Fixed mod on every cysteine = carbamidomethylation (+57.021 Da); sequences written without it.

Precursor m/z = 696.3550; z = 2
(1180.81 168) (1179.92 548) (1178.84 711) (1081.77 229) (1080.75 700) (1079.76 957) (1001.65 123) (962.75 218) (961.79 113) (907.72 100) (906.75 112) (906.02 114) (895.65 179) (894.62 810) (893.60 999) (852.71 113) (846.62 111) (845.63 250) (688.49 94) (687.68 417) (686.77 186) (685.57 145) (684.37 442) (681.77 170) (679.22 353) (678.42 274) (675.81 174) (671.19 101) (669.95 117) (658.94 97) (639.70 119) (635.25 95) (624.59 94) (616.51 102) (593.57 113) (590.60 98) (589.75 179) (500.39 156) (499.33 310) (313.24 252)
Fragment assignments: {"b3": 313.24, "b4": 499.33, "y10++": 639.70, "precursor-H2O++": 687.68, "y7": 893.60, "b8": 1001.65, "y8": 1079.76, "y8 M+1": 1080.75, "y9": 1178.84, "y9 M+1": 1179.92}
Best hit: NVVWPEEFPFK [0.99]
Mods: none | Monoisotopic mass: 1390.6921 Da | Share of listed intensity explained: 48% | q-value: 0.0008 | Protein's organism: Selaginella moellendorffii | Observed mass: 1390.695 Da | Order not fixed by the main ion series: P5-F8, P9-K11

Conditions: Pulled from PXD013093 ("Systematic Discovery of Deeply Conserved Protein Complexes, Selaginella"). In terms of species, the sample is from Selaginella moellendorffii. Sample conditions: run type: fraction series; material: green tissue; extract: native protein extract, size exclusion chromatography; fraction: SEC fraction 30. The protease used was trypsin. MS instrument: Orbitrap Fusion Lumos. Fragment tolerance: 0.5 m/z.